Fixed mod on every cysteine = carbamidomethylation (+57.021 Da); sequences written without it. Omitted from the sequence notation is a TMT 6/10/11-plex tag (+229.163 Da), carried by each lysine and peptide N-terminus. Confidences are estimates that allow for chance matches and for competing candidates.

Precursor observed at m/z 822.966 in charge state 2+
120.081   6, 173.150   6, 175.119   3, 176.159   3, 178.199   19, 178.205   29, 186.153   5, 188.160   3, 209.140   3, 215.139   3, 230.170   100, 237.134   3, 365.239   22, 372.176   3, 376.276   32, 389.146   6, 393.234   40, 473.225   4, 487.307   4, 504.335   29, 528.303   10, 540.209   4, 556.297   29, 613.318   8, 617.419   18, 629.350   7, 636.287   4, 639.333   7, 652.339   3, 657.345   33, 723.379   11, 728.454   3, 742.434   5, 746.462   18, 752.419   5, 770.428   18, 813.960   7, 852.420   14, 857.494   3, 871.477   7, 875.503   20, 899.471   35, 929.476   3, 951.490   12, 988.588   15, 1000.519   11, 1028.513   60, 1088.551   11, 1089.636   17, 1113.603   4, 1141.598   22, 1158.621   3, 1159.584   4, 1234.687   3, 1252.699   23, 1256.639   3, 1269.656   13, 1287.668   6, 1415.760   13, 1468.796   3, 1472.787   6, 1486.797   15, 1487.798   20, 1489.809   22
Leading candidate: YYTLEEIQK
Posterior probability: 99%
Mods: only the fixed ones
Monoisotopic mass: 1643.9176 Da
Matched intensity: 72%
Backbone bonds with an ion: 8 of 8
Source protein: Cytochrome b5 (Cyb5a, P56395)
Protein positions: 11-19
Organism: Mus musculus
Neutral mass: 1643.917 Da
Order taken from the database: none
Assignments:
ion	m/z
y1	376.276
y2	504.335
y3	617.419
y4	746.462
y5	875.503
y6	988.588
y7	1089.636
y8	1252.699
b1	393.234
b2	556.297
b3	657.345
b4	770.428
b5	899.471
b6	1028.513
b7	1141.598
b8	1269.656
y2-NH3	487.307
y4-H2O	728.454
y5-H2O	857.494
y8-H2O	1234.687
b3-H2O	639.333
b4-H2O	752.419
a1	365.239
a2	528.303
a3	629.350
a4	742.434
a5	871.477
a6	1000.519
a7	1113.603
precursor-H2O^2	813.960
int. TL	215.139
int. LEE	372.176
int. TLEE	473.225
whole tag	230.170

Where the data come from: The sample is from Mus musculus. Experimental condition: run type: fraction series; material: liver; genotype: Hlcs floxed; time: 24 h fasted; tmt mix: eGFP-injected control and iCre-injected Hlcs liver knockout; fraction: 5. Enzyme: trypsin. How were the spectra acquired? On Orbitrap Fusion Lumos, using HCD.